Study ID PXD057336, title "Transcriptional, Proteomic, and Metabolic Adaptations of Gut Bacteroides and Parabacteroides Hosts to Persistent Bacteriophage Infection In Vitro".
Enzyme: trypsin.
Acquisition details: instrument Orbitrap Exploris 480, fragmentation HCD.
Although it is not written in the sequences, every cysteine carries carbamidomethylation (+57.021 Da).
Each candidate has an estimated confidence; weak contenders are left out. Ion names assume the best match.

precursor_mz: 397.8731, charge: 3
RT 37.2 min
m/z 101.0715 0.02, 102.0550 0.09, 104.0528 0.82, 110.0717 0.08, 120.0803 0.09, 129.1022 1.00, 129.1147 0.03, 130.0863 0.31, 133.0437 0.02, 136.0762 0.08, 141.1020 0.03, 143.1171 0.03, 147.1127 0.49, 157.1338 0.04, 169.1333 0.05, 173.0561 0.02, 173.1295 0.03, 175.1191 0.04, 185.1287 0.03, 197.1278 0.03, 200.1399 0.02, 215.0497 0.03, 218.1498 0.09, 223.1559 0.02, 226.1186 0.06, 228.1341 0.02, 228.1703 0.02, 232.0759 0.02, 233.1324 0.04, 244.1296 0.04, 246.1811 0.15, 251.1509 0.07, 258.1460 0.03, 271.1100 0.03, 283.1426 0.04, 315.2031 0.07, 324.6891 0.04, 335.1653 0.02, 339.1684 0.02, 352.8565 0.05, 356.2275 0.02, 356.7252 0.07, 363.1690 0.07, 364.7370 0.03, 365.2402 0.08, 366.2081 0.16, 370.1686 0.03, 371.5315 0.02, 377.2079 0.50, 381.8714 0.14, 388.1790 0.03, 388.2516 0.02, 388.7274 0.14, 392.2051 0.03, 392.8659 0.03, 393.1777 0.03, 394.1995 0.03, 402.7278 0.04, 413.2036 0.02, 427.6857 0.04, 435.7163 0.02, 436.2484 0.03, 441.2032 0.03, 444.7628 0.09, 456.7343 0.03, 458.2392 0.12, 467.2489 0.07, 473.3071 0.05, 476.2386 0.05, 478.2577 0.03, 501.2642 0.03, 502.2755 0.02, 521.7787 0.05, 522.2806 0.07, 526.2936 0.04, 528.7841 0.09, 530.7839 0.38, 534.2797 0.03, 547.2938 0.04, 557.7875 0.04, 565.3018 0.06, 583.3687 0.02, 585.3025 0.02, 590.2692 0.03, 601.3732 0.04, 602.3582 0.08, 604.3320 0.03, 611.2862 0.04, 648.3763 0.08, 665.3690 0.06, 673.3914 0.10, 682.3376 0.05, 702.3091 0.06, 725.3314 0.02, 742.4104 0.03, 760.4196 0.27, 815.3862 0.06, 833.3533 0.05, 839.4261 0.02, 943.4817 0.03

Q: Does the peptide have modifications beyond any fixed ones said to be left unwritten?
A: The answer is no.

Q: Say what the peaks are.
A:
- 102.0550: Imm-E
- 104.0528: Imm-M
- 129.1022: y1-H2O+
- 130.0863: y1-NH3+
- 147.1127: y1+
- 228.1703: y2-H2O+
- 246.1811: y2+
- 392.2051: precursor-NH3+++
- 436.2484: y8-NH3++
- 444.7628: y8++
- 473.3071: y4+
- 502.2755: y9++
- 521.7787: y10-H2O++
- 522.2806: y10-NH3++
- 530.7839: y10++
- 590.2692: b6+
- 602.3582: y5+
- 673.3914: y6+
- 742.4104: y7-H2O+
- 760.4196: y7+
- 833.3533: b8+

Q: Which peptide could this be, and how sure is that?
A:
- MGDKSAENIVK, 99%

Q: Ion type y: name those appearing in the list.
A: y1, y2, y4, y5, y6, y7, y8, y9 and y10.

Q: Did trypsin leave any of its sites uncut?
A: 1, namely after K4.

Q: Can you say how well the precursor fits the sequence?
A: Expected m/z 397.8728; deviation +0.8 ppm.

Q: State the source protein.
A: DNA ligase (ligA, A0A139KQI5, Bacteroides intestinalis), residues 512 to 522.